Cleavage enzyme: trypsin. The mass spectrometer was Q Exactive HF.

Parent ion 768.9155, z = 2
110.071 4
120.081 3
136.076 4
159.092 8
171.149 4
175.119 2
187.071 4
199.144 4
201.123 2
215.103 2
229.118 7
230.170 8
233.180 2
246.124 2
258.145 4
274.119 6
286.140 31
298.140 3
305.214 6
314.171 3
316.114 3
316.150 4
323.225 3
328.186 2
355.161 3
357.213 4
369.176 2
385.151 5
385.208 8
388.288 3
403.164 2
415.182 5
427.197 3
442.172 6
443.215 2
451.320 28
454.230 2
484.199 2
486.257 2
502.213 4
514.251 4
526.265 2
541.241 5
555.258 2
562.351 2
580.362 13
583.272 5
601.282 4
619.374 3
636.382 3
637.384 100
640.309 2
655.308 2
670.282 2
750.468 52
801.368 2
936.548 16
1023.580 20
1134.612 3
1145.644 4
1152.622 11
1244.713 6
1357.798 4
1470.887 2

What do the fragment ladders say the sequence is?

Precursor (2+) at m/z 768.9155: neutral mass 1535.816 Da.

Start at 19.018 (water plus a proton) and follow the y series from the C-terminus:
y1 451.320: +432.302 = K(+304.21)
y2 580.362: +129.042 = E
y3 637.384: +57.022 = G
y4 750.468: +113.084 = L/I
y5 936.548: +186.080 = W
y6 1023.580: +87.032 = S
y7 1152.622: +129.042 = E
From the last y ion to the whole peptide (MH+): 384.20 = residues left unassigned

The b-ion series, read from the N-terminus, with a start of 1.007 (one proton):
b? 187.071: +186.064 = a mass that would fit W, or A + D, or E + G
b? 286.140: +99.069 = V
b? 385.208: +99.068 = V
b? 514.251: +129.043 = E
b? 601.282: +87.031 = S

The steps fix {186.064}VVESWLGEK[TMTpro], where a mass stands for residues that they leave open. L stands for leucine or isoleucine, which have the same mass.

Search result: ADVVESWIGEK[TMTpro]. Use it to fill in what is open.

AD weighs 186.064, for the gap of 186.064.
Total: 1535.816 Da calculated, 1535.816 Da from the precursor.

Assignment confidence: 0.99
Marked peaks:
mz,ion
159.09,Imm-W
171.15,internal VV-CO
187.07,b_2
199.14,internal VV
201.12,internal VE-CO
215.10,internal DV
229.12,internal VE
246.12,internal SW-CO
258.15,a_3
274.12,internal SW
286.14,b_3
298.14,internal VES-H2O
305.21,cleaved tag
314.17,internal DVV
316.15,internal VES
328.19,internal VVE
357.21,a_4
385.15,internal ESW-H2O
385.21,b_4
403.16,internal ESW
443.22,internal DVVE
451.32,y_1
486.26,a_5
514.25,b_5
562.35,y_2-H2O
580.36,y_2
583.27,b_6-H2O
601.28,b_6
619.37,y_3-H2O
637.38,y_3
750.47,y_4
936.55,y_5
1023.58,y_6
1134.61,y_7-H2O
1152.62,y_7